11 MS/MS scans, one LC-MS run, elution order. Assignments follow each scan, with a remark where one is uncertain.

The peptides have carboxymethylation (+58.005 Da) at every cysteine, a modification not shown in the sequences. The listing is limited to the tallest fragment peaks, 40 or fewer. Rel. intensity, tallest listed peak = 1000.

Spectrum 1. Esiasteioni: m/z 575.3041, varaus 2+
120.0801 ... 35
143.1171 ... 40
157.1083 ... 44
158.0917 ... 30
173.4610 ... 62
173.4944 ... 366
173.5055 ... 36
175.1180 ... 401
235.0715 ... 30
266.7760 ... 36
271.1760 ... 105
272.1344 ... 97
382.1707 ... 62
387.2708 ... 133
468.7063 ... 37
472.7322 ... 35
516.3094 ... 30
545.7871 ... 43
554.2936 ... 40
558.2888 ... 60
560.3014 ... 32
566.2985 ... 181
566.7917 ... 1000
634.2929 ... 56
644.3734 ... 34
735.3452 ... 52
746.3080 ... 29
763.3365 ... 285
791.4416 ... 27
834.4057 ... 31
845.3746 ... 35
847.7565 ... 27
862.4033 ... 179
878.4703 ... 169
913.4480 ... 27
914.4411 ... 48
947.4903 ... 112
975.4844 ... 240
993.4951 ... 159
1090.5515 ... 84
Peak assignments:
y(1) 175.1180
y(3) 387.2708
y(4) 516.3094
y(5) 644.3734
y(6) 791.4416
y(7) 878.4703
y(8) 993.4951
b(2) 272.1344
b(5) 634.2929
b(6) 763.3365
b(6)²⁺ 382.1707
b(7) 862.4033
b(8) 975.4844
y(1)-H2O 157.1083
y(1)-NH3 158.0917
y(2)-NH3 271.1760
b(6)-NH3 746.3080
b(7)-NH3 845.3746
a(6) 735.3452
a(7) 834.4057
a(8) 947.4903
precursor-H2O²⁺ 566.2985
precursor-NH3²⁺ 566.7917
immonium F 120.0801
Putative peptide: RDSFQEVLR
Match confidence: 0.99
Other candidates: none close

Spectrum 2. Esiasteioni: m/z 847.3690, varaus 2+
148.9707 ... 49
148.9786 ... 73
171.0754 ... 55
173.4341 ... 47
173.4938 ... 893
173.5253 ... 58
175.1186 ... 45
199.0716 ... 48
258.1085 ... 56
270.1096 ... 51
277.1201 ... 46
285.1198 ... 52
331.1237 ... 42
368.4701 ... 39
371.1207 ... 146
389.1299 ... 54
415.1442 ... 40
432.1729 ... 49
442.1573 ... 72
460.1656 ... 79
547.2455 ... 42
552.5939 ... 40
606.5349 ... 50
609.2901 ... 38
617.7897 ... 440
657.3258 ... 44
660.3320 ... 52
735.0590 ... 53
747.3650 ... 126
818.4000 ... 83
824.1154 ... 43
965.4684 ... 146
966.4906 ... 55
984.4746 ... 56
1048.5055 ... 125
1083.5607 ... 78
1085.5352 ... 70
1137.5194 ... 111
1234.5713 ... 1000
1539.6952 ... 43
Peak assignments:
y(1) 175.1186
y(4) 547.2455
y(5) 660.3320
y(6) 747.3650
y(7) 818.4000
y(8) 965.4684
y(10) 1137.5194
y(11) 1234.5713
y(11)²⁺ 617.7897
b(4) 389.1299
b(5) 460.1656
b(2)-H2O 199.0716
b(4)-H2O 371.1207
b(5)-H2O 442.1573
a(5) 432.1729
internal-PGD 270.1096
internal-SDGA 331.1237
Putative peptide: ESDGAPGDFASLENER
Match confidence: 0.99
Other candidates: none close

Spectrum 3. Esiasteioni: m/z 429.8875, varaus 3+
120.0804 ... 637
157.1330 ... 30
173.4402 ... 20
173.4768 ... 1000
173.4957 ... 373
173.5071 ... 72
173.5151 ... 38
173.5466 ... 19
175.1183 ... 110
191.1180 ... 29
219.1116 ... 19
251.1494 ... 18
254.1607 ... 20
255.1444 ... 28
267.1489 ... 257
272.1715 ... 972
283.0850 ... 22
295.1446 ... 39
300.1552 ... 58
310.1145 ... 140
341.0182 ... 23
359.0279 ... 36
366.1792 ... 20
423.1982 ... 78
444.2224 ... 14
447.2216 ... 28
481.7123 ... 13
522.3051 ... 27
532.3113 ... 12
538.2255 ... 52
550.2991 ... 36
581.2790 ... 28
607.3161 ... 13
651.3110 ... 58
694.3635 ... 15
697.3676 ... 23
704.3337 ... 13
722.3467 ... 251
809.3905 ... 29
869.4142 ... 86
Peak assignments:
y(1) 175.1183
y(2) 272.1715
y(4) 444.2224
y(5) 581.2790
y(6) 694.3635
y(7) 809.3905
b(2) 295.1446
b(3) 366.1792
y(2)-H2O 254.1607
y(2)-NH3 255.1444
a(2) 267.1489
internal-FA-CO 191.1180
internal-FA 219.1116
internal-LH 251.1494
internal-ALD 300.1552
internal-HGD 310.1145
internal-DLHG 423.1982
internal-FALD 447.2216
immonium F 120.0804
Putative peptide: FFALDLHGDPR
Match confidence: 0.99
Other candidates: none close

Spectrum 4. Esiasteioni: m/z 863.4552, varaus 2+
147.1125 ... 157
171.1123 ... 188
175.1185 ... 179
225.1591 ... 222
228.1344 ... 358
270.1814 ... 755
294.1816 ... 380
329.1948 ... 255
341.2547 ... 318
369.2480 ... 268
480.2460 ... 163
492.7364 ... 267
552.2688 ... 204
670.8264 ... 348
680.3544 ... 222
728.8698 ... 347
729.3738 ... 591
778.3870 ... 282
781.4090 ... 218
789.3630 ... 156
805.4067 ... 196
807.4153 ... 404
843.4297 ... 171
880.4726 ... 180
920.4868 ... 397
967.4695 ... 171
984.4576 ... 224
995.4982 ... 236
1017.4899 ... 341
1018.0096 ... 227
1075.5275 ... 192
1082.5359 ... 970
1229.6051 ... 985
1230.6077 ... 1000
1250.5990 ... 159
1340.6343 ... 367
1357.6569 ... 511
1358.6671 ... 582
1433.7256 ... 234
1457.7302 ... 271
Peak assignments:
y(1) 147.1125
y(2) 294.1816
y(4) 552.2688
y(5) 680.3544
y(6) 781.4090
y(7) 880.4726
y(8) 995.4982
y(9) 1082.5359
y(10) 1229.6051
y(11) 1357.6569
y(12)²⁺ 728.8698
b(2) 171.1123
b(3) 270.1814
b(4) 369.2480
y(11)-NH3 1340.6343
y(11)-NH3²⁺ 670.8264
a(4) 341.2547
internal-VQ 228.1344
y(12)²⁺ isotope 729.3738
y(10) isotope 1230.6077
y(11) isotope 1358.6671
Putative peptide: IGVVQFSDVTKEEFK
Match confidence: 0.99
Other candidates: none close

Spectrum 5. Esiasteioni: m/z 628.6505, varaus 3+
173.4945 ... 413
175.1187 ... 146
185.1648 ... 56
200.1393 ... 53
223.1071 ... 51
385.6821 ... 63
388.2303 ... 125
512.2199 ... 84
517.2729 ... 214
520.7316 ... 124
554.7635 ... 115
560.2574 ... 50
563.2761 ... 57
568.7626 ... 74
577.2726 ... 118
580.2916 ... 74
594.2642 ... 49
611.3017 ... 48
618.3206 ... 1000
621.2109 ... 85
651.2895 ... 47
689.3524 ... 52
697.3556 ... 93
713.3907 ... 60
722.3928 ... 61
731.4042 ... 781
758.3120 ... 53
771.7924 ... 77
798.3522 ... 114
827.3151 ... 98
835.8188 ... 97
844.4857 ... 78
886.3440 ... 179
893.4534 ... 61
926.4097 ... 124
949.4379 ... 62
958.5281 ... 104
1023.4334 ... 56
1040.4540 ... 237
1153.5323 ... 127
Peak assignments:
y(1) 175.1187
y(3) 388.2303
y(4) 517.2729
y(5) 618.3206
y(6) 731.4042
y(7) 844.4857
y(8) 958.5281
b(6) 594.2642
b(7) 651.2895
b(8) 798.3522
b(9) 926.4097
b(10) 1040.4540
b(10)²⁺ 520.7316
b(11) 1153.5323
b(11)²⁺ 577.2726
y(6)-H2O 713.3907
b(10)-NH3 1023.4334
b(10)-NH3²⁺ 512.2199
b(11)-NH3²⁺ 568.7626
Putative peptide: GGDVHQGFQNLLTEVNR
Match confidence: 0.99
Other candidates: none close

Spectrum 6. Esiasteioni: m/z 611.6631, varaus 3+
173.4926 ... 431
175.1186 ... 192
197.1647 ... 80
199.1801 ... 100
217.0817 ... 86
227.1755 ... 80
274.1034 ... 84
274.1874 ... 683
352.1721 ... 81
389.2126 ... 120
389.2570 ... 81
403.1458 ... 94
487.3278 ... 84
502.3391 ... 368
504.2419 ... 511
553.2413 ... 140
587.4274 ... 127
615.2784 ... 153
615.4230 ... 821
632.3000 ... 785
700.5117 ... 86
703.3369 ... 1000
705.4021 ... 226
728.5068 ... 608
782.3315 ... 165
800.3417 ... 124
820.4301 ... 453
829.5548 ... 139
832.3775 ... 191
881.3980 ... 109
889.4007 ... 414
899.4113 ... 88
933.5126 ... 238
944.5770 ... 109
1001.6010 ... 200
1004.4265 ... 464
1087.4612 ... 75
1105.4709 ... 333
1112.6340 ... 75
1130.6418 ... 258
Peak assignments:
y(1) 175.1186
y(2) 274.1874
y(3) 389.2126
y(4) 504.2419
y(5) 632.3000
y(6) 703.3369
y(6)²⁺ 352.1721
y(7) 832.3775
y(8) 889.4007
y(9) 1004.4265
y(10) 1105.4709
y(10)²⁺ 553.2413
b(3) 389.2570
b(4) 502.3391
b(5) 615.4230
b(6) 728.5068
b(7) 829.5548
b(8) 944.5770
b(9) 1001.6010
b(10) 1130.6418
y(5)-NH3 615.2784
y(10)-H2O 1087.4612
b(10)-H2O 1112.6340
a(5) 587.4274
a(6) 700.5117
internal-LI-CO 199.1801
internal-TD 217.0817
internal-LI 227.1755
internal-TDG 274.1034
internal-TDGE 403.1458
internal-FLIL 487.3278
Putative peptide: KFLILITDGEAQDDVR
Match confidence: 0.99
Other candidates: none close
Likely interfering peptide: SPEQQETVLDGNFIVR [z=3] - y(6) 705.4021, b(7) 800.3417, y(7) 820.4301, b(8) 899.4113, y(8) 933.5126

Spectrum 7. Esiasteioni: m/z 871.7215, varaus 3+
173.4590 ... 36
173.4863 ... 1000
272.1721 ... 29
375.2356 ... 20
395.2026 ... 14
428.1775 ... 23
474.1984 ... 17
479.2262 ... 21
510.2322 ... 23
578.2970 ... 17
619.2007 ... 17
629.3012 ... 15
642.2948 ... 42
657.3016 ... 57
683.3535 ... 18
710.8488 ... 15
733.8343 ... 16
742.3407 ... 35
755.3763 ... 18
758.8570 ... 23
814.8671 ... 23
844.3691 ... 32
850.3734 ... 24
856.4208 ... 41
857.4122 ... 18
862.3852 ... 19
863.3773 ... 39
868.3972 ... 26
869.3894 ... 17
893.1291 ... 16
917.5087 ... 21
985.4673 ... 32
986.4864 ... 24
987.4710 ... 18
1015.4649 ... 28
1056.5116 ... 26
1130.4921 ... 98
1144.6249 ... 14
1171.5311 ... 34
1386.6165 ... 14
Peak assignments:
y(4) 479.2262
y(5) 642.2948
y(6) 755.3763
y(7) 856.4208
y(8) 985.4673
y(9) 1056.5116
y(10) 1171.5311
y(12) 1386.6165
y(13)²⁺ 742.3407
b(4) 395.2026
b(5) 510.2322
b(6) 657.3016
b(8) 868.3972
b(9) 1015.4649
b(10) 1130.4921
y(5)-CH4SO 578.2970
y(13)-NH3²⁺ 733.8343
a(6) 629.3012
a(9) 987.4710
internal-DPSQ 428.1775
internal-DFPN 474.1984
Putative peptide: GSIHDFPNFDPSQDAETLYNAM[Oxidation]K
Match confidence: 0.99
Other candidates: none close

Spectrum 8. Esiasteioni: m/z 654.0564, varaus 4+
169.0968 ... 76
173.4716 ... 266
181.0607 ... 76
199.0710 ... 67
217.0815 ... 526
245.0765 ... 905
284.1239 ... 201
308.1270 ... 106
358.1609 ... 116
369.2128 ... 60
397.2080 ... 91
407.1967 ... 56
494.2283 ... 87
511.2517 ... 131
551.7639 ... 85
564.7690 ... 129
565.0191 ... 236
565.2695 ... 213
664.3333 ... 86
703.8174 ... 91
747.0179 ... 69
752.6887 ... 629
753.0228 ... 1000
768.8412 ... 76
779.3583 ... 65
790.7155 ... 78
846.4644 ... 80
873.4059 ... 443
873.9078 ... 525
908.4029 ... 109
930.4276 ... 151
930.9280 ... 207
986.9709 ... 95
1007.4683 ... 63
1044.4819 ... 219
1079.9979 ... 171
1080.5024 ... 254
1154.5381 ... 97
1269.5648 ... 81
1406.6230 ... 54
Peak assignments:
y(2) 308.1270
y(3) 407.1967
y(5) 664.3333
y(6) 779.3583
y(7) 908.4029
y(8) 1007.4683
y(9) 1154.5381
y(10) 1269.5648
y(11) 1406.6230
y(11)²⁺ 703.8174
y(14)²⁺ 873.4059
y(15)²⁺ 930.4276
y(16)²⁺ 986.9709
y(17)²⁺ 1044.4819
y(18)²⁺ 1079.9979
y(19)³⁺ 752.6887
y(19)⁴⁺ 564.7690
b(2) 245.0765
b(3) 358.1609
a(2) 217.0815
internal-PA 169.0968
internal-PAD 284.1239
internal-LPAD 397.2080
internal-PADLN 511.2517
y(19)⁴⁺ isotope 565.0191
y(19)⁴⁺ 2nd isotope 565.2695
y(19)³⁺ isotope 753.0228
y(14)²⁺ isotope 873.9078
y(15)²⁺ isotope 930.9280
y(18)²⁺ isotope 1080.5024
Putative peptide: DELPADLNPLEHDFVEDKEVCK
Match confidence: 0.99
Other candidates: none close

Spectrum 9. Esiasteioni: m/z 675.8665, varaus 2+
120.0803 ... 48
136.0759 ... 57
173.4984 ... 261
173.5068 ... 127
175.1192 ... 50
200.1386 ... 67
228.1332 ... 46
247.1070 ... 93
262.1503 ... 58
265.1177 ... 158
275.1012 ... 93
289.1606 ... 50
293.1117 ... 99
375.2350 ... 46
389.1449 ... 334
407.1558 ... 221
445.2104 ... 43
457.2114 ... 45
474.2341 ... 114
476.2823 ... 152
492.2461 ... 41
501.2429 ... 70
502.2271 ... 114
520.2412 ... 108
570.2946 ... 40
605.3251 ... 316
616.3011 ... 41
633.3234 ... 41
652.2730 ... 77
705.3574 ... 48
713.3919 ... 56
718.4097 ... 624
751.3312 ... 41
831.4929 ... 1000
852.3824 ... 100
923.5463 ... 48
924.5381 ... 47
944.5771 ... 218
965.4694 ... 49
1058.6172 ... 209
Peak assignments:
y(1) 175.1192
y(2) 262.1503
y(3) 375.2350
y(4) 476.2823
y(5) 605.3251
y(6) 718.4097
y(7) 831.4929
y(8) 944.5771
y(9) 1058.6172
b(2) 293.1117
b(3) 407.1558
b(4) 520.2412
b(5) 633.3234
b(2)-H2O 275.1012
b(3)-H2O 389.1449
b(4)-H2O 502.2271
b(5)-NH3 616.3011
a(2) 265.1177
a(4) 492.2461
internal-NI-CO 200.1386
internal-NI 228.1332
immonium Y 136.0759
Putative peptide: EYNILLETLSR
Match confidence: 0.99
Other candidates: none close

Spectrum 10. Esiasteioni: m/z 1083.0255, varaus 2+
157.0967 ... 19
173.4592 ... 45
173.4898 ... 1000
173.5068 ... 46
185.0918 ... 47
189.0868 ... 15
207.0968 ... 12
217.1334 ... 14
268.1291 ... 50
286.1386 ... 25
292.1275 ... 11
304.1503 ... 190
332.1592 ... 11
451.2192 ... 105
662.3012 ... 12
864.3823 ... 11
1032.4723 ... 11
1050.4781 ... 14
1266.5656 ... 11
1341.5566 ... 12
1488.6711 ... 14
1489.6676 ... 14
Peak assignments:
y(2) 207.0968
y(3) 304.1503
y(4) 451.2192
b(8) 864.3823
b(10) 1050.4781
b(14) 1488.6711
y(2)-H2O 189.0868
y(3)-H2O 286.1386
b(10)-H2O 1032.4723
b(12)-H2O 1266.5656
internal-FSG 292.1275
internal-FPS 332.1592
b(14) isotope 1489.6676
Putative peptide: IYQGSEADSVFSGFLIFPST
Match confidence: 0.90
Other candidates: none close

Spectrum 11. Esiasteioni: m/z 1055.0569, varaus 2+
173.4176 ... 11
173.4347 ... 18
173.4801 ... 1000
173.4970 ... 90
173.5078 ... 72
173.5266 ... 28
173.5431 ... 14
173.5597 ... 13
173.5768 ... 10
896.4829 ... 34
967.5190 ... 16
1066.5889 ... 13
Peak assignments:
y(8) 896.4829
y(9) 967.5190
y(10) 1066.5889
Putative peptide: DDLVASILSEVAPAPLDDLR
Match confidence: 0.60
Other candidates: none close

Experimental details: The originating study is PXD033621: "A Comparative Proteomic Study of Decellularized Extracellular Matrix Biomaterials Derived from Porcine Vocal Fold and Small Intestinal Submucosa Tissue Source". Taxon: Sus scrofa. Conditions of this sample: material: small intestinal submucosa; treatment: decellularized (commercial). Digestion protease: trypsin. The spectra were recorded on Orbitrap Fusion.